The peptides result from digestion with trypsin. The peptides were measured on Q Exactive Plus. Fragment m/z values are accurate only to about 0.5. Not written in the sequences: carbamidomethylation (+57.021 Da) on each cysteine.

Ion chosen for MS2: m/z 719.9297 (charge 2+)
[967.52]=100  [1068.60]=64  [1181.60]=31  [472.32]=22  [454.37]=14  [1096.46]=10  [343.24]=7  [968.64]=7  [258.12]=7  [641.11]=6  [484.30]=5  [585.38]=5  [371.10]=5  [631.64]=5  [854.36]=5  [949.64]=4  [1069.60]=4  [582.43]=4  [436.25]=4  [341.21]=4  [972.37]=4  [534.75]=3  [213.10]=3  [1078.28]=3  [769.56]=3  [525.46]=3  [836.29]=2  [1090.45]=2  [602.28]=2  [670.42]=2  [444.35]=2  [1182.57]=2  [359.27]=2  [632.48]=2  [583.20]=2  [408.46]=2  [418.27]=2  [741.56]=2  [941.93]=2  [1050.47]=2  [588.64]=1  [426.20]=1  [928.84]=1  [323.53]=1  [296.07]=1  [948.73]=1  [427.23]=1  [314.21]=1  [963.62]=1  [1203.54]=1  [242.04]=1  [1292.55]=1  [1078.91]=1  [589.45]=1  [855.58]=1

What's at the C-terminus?
Lysine, written K.

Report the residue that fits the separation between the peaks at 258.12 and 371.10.
gap=112.98; residue=leucine or isoleucine (L/I); residue mass=113.08

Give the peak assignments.
y5 (585.38), y7 (769.56), y9 (967.52), y9^2 (484.30), y10 (1068.60), y10^2 (534.75), y11 (1181.60), y12^2 (641.11), b3 (258.12), b4 (371.10), b7 (670.42), b9 (854.36), b11 (1096.46), y11-H2O^2 (582.43), b9-H2O (836.29), a5 (444.35), b5-H2O or y4-H2O (454.37), y4 or b5 (472.32), y9 M+1 (968.64), y10 M+1 (1069.60), y11 M+1 (1182.57)

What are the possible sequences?
TGVITPTAILEPVK
Match probability: 99%

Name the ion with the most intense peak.
Peak at m/z 967.52, assigned y9: the last 9 residues (PTAILEPVK), charge 1+.

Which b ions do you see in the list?
b3, b4, b7, b9 and b11.

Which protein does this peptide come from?
DNA ligase (ligA, O31498), residues 330 to 343.